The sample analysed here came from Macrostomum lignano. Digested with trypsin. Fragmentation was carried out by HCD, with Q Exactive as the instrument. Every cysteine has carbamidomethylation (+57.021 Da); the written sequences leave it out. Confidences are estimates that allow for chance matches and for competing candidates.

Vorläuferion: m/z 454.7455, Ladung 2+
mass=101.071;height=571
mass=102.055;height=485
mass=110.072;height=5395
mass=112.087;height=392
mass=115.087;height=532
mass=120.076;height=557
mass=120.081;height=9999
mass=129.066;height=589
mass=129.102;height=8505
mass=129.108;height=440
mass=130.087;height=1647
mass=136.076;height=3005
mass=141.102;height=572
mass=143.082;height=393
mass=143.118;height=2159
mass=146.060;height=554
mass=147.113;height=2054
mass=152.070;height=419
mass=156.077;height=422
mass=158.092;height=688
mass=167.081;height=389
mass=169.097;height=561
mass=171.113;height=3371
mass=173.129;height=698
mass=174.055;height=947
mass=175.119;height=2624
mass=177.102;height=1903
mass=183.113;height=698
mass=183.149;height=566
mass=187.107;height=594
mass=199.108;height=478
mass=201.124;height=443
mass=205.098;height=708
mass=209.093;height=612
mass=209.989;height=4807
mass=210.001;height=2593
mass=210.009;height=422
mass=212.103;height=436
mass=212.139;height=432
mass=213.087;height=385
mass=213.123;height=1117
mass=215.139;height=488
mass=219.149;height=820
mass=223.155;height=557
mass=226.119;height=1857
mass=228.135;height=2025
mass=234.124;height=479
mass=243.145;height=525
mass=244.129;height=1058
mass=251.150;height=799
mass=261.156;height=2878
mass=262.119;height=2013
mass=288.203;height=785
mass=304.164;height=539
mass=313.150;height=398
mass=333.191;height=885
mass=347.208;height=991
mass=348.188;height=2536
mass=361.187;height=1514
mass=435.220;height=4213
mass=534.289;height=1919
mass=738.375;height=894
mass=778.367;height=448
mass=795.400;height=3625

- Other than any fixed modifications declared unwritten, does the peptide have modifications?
  No, there is none to report.

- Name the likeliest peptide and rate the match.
  IGGFVSSNK
How sure: very high
Competing matches: none close

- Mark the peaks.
  120.081 imm(F)
129.102 y1-H2O
130.087 y1-NH3
143.118 a2
147.113 y1
169.097 int(VS-H2O)
171.113 b2
177.102 int(GF-CO)
187.107 int(VS)
205.098 int(GF)
228.135 b3
243.145 y2-H2O
244.129 y2-NH3
261.156 y2
262.119 int(GGF)
304.164 int(GFV)
348.188 y3
361.187 int(GGFV)
435.220 y4
534.289 y5
738.375 y7
778.367 y8-NH3
795.400 y8

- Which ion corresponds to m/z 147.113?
  m/z 147.113 is assigned as y1, that is, the last residue (K), charge 1+.

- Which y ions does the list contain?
  y1, y2, y3, y4, y5, y7 and y8.